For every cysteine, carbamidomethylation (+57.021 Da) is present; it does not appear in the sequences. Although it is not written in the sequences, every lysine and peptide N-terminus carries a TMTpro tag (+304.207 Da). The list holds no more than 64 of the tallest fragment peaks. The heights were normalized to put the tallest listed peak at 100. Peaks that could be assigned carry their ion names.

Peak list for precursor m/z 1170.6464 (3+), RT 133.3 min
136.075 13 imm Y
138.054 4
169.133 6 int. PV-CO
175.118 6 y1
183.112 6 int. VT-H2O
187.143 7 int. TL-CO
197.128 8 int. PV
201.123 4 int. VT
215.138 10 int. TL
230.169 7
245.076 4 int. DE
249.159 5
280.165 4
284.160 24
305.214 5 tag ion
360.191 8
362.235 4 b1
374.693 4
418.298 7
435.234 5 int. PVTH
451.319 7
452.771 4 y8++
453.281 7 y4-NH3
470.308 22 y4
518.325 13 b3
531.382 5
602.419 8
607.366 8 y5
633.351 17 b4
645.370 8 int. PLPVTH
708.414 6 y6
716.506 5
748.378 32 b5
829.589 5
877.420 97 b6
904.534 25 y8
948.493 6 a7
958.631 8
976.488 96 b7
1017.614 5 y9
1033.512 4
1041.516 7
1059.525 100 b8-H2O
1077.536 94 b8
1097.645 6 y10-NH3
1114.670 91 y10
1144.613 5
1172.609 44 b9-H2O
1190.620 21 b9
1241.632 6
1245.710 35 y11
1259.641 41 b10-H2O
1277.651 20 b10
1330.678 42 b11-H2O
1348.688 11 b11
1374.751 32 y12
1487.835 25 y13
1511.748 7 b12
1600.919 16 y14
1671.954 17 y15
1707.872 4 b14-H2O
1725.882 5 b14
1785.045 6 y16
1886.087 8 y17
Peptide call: GGVDDEVTLSAYITIALLEMPLPVTHPVVR (0.99)
Mods: only the fixed ones
Calculated mass: 3508.9176 Da
Error: -0.1 ppm
Bonds covered: 25 of 29
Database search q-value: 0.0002
Order taken from the database: G2-V3, P23-V24, P27-V29

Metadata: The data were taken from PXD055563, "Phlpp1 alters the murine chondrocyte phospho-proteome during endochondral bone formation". Sample: Mus musculus. Recorded for this sample: material: chondrocytes; extract: total protein (unenriched); fraction: 02. For digestion, trypsin was used. Spectra were acquired on Orbitrap Fusion Lumos.